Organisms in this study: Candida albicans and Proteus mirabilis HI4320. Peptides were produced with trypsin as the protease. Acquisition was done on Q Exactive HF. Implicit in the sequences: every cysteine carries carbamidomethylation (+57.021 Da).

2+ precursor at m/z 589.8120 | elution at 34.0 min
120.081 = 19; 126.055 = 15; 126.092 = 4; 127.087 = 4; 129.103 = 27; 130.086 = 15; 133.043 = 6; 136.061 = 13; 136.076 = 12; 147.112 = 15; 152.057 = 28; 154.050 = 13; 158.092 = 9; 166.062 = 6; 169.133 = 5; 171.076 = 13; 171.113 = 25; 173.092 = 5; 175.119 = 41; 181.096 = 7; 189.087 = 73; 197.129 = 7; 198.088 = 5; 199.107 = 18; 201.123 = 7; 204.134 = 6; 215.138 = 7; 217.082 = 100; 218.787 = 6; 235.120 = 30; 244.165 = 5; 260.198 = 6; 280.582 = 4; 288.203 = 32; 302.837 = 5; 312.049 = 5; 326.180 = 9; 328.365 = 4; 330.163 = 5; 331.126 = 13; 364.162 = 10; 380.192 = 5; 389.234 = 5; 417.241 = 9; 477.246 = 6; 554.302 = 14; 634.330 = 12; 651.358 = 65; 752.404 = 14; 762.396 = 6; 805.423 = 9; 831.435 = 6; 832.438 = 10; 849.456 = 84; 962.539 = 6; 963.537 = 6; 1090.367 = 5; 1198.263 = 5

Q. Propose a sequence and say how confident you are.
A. SELPTPHEIR
Estimated confidence: 99%

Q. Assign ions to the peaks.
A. y1 (175.119), y2 (288.203), y3 (417.241), y4 (554.302), y5 (651.358), y5²⁺ (326.180), y6 (752.404), y7 (849.456), y8 (962.539), b2 (217.082), b3 (330.163), y1-NH3 (158.092), y5-NH3 (634.330), y7-H2O (831.435), y7-NH3 (832.438), a2 (189.087), int. PT-CO (171.113), int. PT-H2O (181.096), int. PT (199.107), int. PH (235.120), int. PHE (364.162), int. HEI (380.192), int. PHEI (477.246), y8 iso1 (963.537)

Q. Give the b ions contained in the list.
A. b2 and b3.

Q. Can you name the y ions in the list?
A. y1, y2, y3, y4, y5, y6, y7 and y8.

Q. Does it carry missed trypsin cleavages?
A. Count: 0.